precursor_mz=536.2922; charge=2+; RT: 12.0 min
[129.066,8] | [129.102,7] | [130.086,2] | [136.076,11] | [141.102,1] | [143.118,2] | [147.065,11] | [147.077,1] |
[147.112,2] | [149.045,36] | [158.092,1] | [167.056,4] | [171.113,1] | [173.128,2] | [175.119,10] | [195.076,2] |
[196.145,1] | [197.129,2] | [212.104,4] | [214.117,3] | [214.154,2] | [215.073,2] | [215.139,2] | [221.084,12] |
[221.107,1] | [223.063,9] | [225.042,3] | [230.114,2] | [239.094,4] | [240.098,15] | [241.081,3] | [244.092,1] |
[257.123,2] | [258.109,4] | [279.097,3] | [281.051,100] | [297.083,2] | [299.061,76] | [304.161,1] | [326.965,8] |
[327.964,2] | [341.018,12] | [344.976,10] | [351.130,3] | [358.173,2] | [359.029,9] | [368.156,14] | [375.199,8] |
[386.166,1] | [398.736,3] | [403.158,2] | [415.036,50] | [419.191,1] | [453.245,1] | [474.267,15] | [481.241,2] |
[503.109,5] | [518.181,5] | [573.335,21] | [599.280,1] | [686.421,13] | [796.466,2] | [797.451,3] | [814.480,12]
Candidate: EQQIVVAER (confidence 99%)
Calculated monoisotopic mass: 1070.5720 Da
Bonds covered: 7 of 8
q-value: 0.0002
Precursor neutral mass: 1070.570 Da
Identified fragments: y1-NH3 at 158.092 | y1 at 175.119 | a2 at 230.114 | b2-H2O at 240.098 | b2-NH3 at 241.081 | b2 at 258.109 | y2 at 304.161 | a3 at 358.173 | b3-H2O at 368.156 | y3 at 375.199 | b3 at 386.166 | y7-H2O++ at 398.736 | y4 at 474.267 | b4-H2O at 481.241 | y5 at 573.335 | y6 at 686.421 | y7-H2O at 796.466 | y7-NH3 at 797.451 | y7 at 814.480

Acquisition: Proteolytic enzyme: trypsin. Which instrument and fragmentation? Q Exactive HF and HCD.